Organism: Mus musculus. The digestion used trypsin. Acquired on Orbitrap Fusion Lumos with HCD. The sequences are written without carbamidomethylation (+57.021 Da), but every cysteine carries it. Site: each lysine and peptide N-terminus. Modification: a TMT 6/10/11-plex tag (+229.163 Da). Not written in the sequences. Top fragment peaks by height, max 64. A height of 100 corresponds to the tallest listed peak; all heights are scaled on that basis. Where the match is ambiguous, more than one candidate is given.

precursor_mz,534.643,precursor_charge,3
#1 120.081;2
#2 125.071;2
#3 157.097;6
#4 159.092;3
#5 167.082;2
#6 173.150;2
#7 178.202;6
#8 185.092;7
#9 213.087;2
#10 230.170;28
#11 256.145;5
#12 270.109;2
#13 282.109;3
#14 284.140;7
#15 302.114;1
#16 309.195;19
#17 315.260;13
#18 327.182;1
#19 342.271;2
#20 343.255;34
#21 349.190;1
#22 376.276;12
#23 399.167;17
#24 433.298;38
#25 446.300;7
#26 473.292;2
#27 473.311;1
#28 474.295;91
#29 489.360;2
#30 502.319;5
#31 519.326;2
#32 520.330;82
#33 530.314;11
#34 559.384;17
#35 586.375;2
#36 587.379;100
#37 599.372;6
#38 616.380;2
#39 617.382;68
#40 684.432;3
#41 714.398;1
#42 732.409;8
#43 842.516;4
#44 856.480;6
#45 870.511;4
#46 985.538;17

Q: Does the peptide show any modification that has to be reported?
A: Negative.

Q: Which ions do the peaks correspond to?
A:
376.276 → y1 +K
433.298 → y2 +G
520.330 → y3 +S
617.382 → y4 +P
309.195 → y4^2
732.409 → y5 +D
343.255 → b1 +I
474.295 → b2 +M
587.379 → b3 +L
684.432 → b4 +P
870.511 → b5 +W
985.538 → b6 +D
502.319 → y3-H2O
599.372 → y4-H2O
714.398 → y5-H2O
315.260 → a1
446.300 → a2
559.384 → a3
842.516 → a5
157.097 → internal PS-CO
167.082 → internal PS-H2O
185.092 → internal PS
213.087 → internal DP
256.145 → internal PW-CO
284.140 → internal PW
302.114 → internal WD
399.167 → internal PWD
159.092 → imm. W
230.170 → tag ion

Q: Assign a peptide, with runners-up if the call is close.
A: IMLPWDPSGK
Chance of being right: 0.99

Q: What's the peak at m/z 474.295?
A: The ion observed at m/z 474.295 is b2. It represents the first 2 residues (IM), charge 1+.

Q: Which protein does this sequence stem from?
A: Small ribosomal subunit protein uS3 (Rps3, P62908), residues 188 to 197.

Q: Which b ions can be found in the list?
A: b1, b2, b3, b4, b5 and b6.

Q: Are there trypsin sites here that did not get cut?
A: No missed sites.